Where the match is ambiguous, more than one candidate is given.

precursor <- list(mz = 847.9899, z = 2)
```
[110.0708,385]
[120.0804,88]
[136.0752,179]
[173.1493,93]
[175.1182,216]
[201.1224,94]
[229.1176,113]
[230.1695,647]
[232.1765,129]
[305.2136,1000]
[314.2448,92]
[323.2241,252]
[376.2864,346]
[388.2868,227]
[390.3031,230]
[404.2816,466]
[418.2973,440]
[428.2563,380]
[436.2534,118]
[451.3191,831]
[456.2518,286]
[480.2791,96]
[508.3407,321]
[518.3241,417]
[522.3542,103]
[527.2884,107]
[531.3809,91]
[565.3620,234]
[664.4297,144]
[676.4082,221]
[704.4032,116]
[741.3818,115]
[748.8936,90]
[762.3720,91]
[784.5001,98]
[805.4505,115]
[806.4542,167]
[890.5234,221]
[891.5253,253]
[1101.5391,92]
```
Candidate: (tmtpro)-VNWTPEVNK(tmtpro)
Match probability: 99%
Modified residues: a TMTpro tag on the N-terminus and a TMTpro tag on K9
Calculated mass: 1693.9649 Da
Precursor error: +0.2 ppm
Matched intensity: 42%
Bond coverage: 7 of 8
Protein match: Structural maintenance of chromosomes flexible hinge domain-containing protein 1 (Smchd1, Q6P5D8)
Location: 1094-1102
Precursor neutral mass: 1693.965 Da
Fragment annotation:
whole tag 305.2136
y1 451.3191
b1 404.2816
b2 518.3241
a1 376.2864
y2 565.3620
y5 890.5234
a3 676.4082
y3 664.4297
b3 704.4032
b4 805.4505

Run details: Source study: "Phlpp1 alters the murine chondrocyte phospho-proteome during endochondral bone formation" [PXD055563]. Organism(s): Mus musculus. Recorded for this sample: material: chondrocytes; extract: total protein (unenriched); fraction: 11. Proteolytic enzyme: trypsin. The mass spectrometer used for acquisition was Orbitrap Fusion Lumos.